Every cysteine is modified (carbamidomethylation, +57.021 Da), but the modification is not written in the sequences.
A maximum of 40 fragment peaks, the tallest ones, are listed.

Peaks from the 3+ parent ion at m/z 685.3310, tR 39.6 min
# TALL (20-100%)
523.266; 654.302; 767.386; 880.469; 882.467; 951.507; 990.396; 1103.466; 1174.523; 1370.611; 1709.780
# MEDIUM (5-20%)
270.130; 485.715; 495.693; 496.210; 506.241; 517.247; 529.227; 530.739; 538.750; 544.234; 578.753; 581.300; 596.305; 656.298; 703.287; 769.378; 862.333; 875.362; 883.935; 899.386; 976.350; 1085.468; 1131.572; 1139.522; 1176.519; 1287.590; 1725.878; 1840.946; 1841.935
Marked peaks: y4 523.27, y5 +M 654.30, y6 +L 767.39, y7 +L 880.47, y8 +A 951.51, y15++ 883.94, b8 862.33, b9 +Q 990.40, b9++ 495.69, b10 +L 1103.47, b11 +A 1174.52, b12 +L 1287.59, y4-NH3 506.24, b10-H2O 1085.47, b11-H2O++ 578.75
Interpretation: ASEGNKDCQLALLMNAYR
Probability: 90%
Competing matches: none
Elemental formula: C85H140N26O29S2
Share of listed intensity explained: 57%
Bonds covered: 8 of 17
From protein: Acetate kinase (ackA, A5FE24)
Position in protein: 286-303
Order not fixed by the main ion series: A1-E3, G4-C8, N15-R18

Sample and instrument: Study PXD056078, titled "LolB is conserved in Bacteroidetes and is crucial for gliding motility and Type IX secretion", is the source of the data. Taxonomy: Flavobacterium johnsoniae. The peptides come from proteins digested with trypsin. Acquisition instrument: timsTOF Pro.